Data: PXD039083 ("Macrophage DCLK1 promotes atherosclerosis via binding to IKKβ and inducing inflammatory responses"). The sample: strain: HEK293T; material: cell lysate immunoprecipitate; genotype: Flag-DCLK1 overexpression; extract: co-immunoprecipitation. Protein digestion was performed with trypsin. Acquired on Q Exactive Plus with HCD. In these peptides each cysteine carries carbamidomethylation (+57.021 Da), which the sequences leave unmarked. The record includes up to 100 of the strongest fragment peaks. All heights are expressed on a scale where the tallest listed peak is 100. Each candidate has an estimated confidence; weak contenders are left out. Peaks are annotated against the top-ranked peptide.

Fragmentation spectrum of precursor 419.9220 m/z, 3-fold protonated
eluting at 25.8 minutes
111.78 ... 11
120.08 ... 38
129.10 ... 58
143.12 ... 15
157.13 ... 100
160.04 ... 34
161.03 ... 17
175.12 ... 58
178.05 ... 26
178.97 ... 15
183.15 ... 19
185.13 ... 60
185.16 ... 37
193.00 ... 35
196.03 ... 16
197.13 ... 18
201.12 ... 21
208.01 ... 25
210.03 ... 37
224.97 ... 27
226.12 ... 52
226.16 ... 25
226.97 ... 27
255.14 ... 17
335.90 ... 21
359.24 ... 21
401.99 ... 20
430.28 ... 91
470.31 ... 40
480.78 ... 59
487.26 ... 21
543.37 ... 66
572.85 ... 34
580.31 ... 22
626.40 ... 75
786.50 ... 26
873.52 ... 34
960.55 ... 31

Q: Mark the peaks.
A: y1 +R 175.12; y3 +AL 359.24; y4 +A 430.28; y5 +I 543.37; y7 +DK 786.50; y8 +S 873.52; y9 +S 960.55; y9(2+) 480.78; y11(2+) +AL 572.85; b2 +LA 185.13; a2 157.13; int. LS 201.12

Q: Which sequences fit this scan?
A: {"LALSSDKIAALR": 0.99}

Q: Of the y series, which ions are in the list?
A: y1, y3, y4, y5, y7, y8, y9 and y11.

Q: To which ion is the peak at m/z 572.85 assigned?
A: The peak at m/z 572.85 is y11(2+): the last 11 residues (ALSSDKIAALR), charge 2+.